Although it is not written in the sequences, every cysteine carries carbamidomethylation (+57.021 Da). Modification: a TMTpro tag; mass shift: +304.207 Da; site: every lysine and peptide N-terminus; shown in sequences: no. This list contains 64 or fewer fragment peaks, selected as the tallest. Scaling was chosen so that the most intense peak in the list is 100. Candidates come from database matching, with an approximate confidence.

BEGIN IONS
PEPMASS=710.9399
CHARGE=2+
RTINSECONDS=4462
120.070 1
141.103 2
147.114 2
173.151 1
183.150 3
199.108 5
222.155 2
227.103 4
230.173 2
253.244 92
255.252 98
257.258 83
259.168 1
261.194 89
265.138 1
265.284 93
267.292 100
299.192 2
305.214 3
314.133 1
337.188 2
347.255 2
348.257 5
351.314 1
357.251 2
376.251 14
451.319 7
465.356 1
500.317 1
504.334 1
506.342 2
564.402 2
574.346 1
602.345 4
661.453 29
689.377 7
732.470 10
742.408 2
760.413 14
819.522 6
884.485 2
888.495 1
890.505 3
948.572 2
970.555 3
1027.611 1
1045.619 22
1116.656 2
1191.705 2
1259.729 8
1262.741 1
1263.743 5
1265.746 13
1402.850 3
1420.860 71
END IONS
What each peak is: 451.32 = y1, 564.40 = y2, 661.45 = y3, 819.52 = y5, 948.57 = y6, 1045.62 = y7, 376.25 = b1, 602.35 = b3, 689.38 = b4, 760.41 = b5, 970.56 = b7, 1027.61 = y7-18, 742.41 = b5-18, 348.26 = a1, 574.35 = a3, 1420.86 = prec, 305.21 = intact tag
Interpretation: APESAPLK
Match probability: 0.90
Chemical formula: C52[13C]14H111N11[15N]4O18 | Monoisotopic mass: 1419.8583 Da | Error: +4.9 ppm | Matched intensity: 23% | Precursor neutral mass: 1419.865 Da | Specificity: one end was not made by the enzyme | Order taken from the database: none

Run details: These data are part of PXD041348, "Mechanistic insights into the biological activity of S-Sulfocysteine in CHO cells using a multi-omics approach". This sample is of Cricetulus griseus origin. Conditions of this sample: run type: fraction series; strain: CHO-K1 GS; material: cells; extract: tryptic peptides, high pH reversed-phase fraction; fraction: fraction 3. enzyme=trypsin. Mass spectrometer used: timsTOF Pro.